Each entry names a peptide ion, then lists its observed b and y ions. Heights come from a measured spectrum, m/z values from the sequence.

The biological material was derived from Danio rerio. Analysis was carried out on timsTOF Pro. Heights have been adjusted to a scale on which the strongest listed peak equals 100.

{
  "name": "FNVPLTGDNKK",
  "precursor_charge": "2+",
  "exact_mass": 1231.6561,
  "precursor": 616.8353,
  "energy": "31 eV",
  "peak_list": [[262.119, 62, "b2"], [361.187, 12, "b3"], [389.251, 16, "y3"], [458.240, 13, "b4"], [504.278, 8, "y4"], [561.299, 14, "y5"], [662.347, 30, "y6"], [775.431, 19, "y7"], [844.420, 6, "b8"], [872.484, 100, "y8"], [958.463, 7, "b9"], [971.552, 3, "y9"], [1086.558, 3, "b10"]]
}

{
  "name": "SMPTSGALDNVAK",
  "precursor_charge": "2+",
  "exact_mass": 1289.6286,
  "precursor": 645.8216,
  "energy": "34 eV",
  "peak_list": [[317.218, 49, "y3"], [431.261, 98, "y4"], [546.288, 93, "y5"], [561.234, 49, "b6"], [659.372, 27, "y6"], [730.409, 100, "y7"], [787.431, 96, "y8"], [874.463, 76, "y9"], [975.511, 20, "y10"], [1072.563, 24, "y11"]]
}

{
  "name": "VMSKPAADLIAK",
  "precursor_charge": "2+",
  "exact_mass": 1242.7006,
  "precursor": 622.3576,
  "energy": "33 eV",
  "peak_list": [[231.116, 18, "b2"], [318.148, 20, "b3"], [331.234, 9, "y3"], [444.318, 15, "y4"], [446.243, 7, "b4"], [543.296, 35, "b5"], [559.345, 9, "y5"], [630.382, 9, "y6"], [685.370, 7, "b7"], [701.419, 7, "y7"], [798.472, 100, "y8"], [800.397, 12, "b8"], [913.481, 14, "b9"], [926.567, 8, "y9"], [1013.599, 23, "y10"], [1026.565, 5, "b10"], [1097.602, 7, "b11"], [1144.639, 8, "y11"]]
}

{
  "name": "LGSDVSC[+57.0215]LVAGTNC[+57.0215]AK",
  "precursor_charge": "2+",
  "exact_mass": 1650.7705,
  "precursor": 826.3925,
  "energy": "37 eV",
  "peak_list": [[258.145, 15, "b3"], [373.172, 9, "b4"], [378.181, 14, "y3"], [472.240, 37, "b5"], [492.223, 29, "y4"], [559.272, 11, "b6"], [593.271, 36, "y5"], [650.293, 94, "y6"], [719.303, 17, "b7"], [721.330, 100, "y7"], [820.398, 29, "y8"], [832.387, 8, "b8"], [931.455, 14, "b9"], [933.482, 16, "y9"], [1002.492, 3, "b10"], [1059.514, 14, "b11"], [1093.513, 14, "y10"], [1160.562, 3, "b12"], [1180.545, 13, "y11"], [1394.640, 5, "y13"], [1434.635, 2, "b14"]]
}

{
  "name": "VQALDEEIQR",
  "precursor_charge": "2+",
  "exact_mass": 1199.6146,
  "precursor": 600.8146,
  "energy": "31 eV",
  "peak_list": [[228.134, 59, "b2"], [299.171, 57, "b3"], [303.178, 20, "y2"], [416.262, 49, "y3"], [545.304, 28, "y4"], [674.347, 66, "y5"], [785.368, 24, "b7"], [789.374, 100, "y6"], [902.458, 51, "y7"], [973.495, 33, "y8"], [1101.553, 50, "y9"]]
}

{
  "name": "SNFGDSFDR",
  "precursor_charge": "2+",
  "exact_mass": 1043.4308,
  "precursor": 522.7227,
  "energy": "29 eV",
  "peak_list": [[290.146, 14, "y2"], [349.151, 20, "b3"], [406.172, 18, "b4"], [437.214, 39, "y3"], [521.199, 3, "b5"], [524.246, 97, "y4"], [639.273, 63, "y5"], [696.295, 100, "y6"], [843.363, 22, "y7"]]
}

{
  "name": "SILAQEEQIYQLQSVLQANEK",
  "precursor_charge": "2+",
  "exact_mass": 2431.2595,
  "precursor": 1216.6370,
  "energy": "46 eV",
  "peak_list": [[314.207, 46, "b3"], [390.198, 100, "y3"], [461.235, 67, "y4"], [513.303, 27, "b5"], [589.294, 32, "y5"], [642.346, 11, "b6"], [702.378, 54, "y6"], [771.388, 30, "b7"], [801.446, 38, "y7"], [888.479, 57, "y8"], [899.447, 52, "b8"], [1012.531, 43, "b9"], [1175.594, 26, "b10"]]
}

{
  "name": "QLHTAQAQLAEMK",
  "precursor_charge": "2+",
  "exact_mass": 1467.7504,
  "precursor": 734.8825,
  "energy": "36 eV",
  "peak_list": [[242.150, 12, "b2"], [278.153, 84, "y2"], [379.209, 100, "b3"], [407.196, 97, "y3"], [478.233, 96, "y4"], [480.257, 59, "b4"], [551.294, 91, "b5"], [591.317, 32, "y5"], [679.352, 37, "b6"], [719.376, 61, "y6"], [750.389, 41, "b7"], [790.413, 62, "y7"], [878.448, 23, "b8"], [918.471, 42, "y8"], [989.508, 32, "y9"], [991.532, 11, "b9"], [1062.569, 10, "b10"], [1090.556, 10, "y10"], [1191.612, 33, "b11"], [1227.615, 17, "y11"]]
}

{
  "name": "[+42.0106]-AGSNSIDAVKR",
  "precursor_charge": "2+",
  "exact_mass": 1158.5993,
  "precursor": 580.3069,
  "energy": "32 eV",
  "peak_list": [[258.108, 13, "b3"], [303.214, 21, "y2"], [372.151, 25, "b4"], [402.282, 29, "y3"], [459.183, 25, "b5"], [473.319, 69, "y4"], [572.267, 14, "b6"], [588.346, 100, "y5"], [687.294, 7, "b7"], [701.430, 53, "y6"], [758.332, 6, "b8"], [788.462, 62, "y7"], [902.505, 27, "y8"], [989.537, 8, "y9"], [1046.559, 2, "y10"]]
}

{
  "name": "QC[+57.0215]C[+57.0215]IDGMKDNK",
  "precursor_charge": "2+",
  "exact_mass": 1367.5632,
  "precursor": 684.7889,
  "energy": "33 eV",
  "peak_list": [[261.156, 67, "y2"], [289.096, 54, "b2"], [376.183, 54, "y3"], [449.127, 100, "b3"], [504.278, 51, "y4"], [562.211, 25, "b4"], [635.318, 44, "y5"], [677.238, 26, "b5"], [692.340, 10, "y6"], [734.260, 11, "b6"], [807.367, 30, "y7"], [920.451, 26, "y8"], [1080.481, 28, "y9"]]
}

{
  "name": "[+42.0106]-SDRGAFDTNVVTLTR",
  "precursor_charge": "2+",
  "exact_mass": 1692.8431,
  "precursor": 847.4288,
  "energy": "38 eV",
  "peak_list": [[389.251, 29, "y3"], [401.178, 25, "b3"], [458.199, 11, "b4"], [490.298, 42, "y4"], [529.237, 19, "b5"], [589.367, 6, "y5"], [676.305, 19, "b6"], [688.435, 29, "y6"], [791.332, 6, "b7"], [802.478, 34, "y7"], [903.526, 100, "y8"], [1018.553, 24, "y9"], [1105.491, 13, "b10"], [1236.658, 14, "y11"], [1293.680, 5, "y12"], [1305.607, 6, "b12"], [1519.739, 14, "b14"]]
}

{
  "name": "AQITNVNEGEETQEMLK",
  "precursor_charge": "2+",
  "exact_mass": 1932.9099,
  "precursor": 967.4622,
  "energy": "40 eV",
  "peak_list": [[200.103, 44, "b2"], [260.197, 52, "y2"], [313.187, 51, "b3"], [391.237, 59, "y3"], [414.235, 100, "b4"], [520.280, 68, "y4"], [528.278, 61, "b5"], [627.346, 56, "b6"], [648.339, 32, "y5"], [741.389, 48, "b7"], [749.386, 66, "y6"], [870.432, 29, "b8"], [878.429, 39, "y7"], [927.453, 11, "b9"], [1007.471, 11, "y8"], [1056.496, 38, "b10"], [1064.493, 12, "y9"], [1185.538, 26, "b11"], [1193.535, 21, "y10"], [1286.586, 27, "b12"], [1307.578, 58, "y11"], [1406.647, 33, "y12"], [1520.690, 54, "y13"], [1621.737, 32, "y14"]]
}

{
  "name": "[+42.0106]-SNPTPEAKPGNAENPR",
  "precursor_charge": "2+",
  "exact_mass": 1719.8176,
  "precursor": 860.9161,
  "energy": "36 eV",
  "peak_list": [[244.093, 66, "b2"], [272.172, 23, "y2"], [341.146, 57, "b3"], [386.215, 35, "y3"], [442.193, 81, "b4"], [515.257, 33, "y4"], [539.246, 27, "b5"], [586.294, 10, "y5"], [739.326, 56, "b7"], [757.359, 25, "y7"], [854.411, 100, "y8"], [867.421, 21, "b8"], [982.506, 11, "y9"], [1053.544, 11, "y10"], [1182.586, 23, "y11"], [1279.639, 25, "y12"], [1449.661, 24, "b14"]]
}